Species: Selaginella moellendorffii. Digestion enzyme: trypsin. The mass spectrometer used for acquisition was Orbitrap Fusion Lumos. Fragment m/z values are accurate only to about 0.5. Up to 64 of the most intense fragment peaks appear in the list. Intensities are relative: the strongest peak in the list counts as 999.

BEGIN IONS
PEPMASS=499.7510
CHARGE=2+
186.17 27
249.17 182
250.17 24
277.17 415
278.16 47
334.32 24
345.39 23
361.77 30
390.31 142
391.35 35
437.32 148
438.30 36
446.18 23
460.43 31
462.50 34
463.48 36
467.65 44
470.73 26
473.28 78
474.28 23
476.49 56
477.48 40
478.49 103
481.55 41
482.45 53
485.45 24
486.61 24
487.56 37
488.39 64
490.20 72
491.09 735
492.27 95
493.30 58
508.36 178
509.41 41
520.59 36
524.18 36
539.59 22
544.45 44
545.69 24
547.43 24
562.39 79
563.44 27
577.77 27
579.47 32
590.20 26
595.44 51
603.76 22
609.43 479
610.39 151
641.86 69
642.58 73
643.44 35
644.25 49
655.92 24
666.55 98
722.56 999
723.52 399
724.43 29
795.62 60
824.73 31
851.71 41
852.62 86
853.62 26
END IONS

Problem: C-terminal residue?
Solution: R = arginine.

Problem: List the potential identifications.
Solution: FELTAFDR (0.99)

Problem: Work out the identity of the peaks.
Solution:
722.56,y_6
491.09,precursor-H2O(2+)
609.43,y_5
277.17,b_2
723.52,y_6+i
249.17,a_2
508.36,y_4
610.39,y_5+i
437.32,y_3
390.31,b_3
562.39,b_5
473.28,b_4-H2O
544.45,b_5-H2O
509.41,y_4+i
438.30,y_3+i
391.35,b_3+i
563.44,b_5+i
474.28,b_4-H2O+i

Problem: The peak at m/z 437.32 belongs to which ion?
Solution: The ion at m/z 437.32 is y_3, corresponding to the last 3 residues (FDR), charge 1+.

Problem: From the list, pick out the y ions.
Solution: y3, y4, y5 and y6.

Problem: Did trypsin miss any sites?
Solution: None present.

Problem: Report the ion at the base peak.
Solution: At m/z 722.56 the ion is y_6, which denotes the last 6 residues (LTAFDR), charge 1+.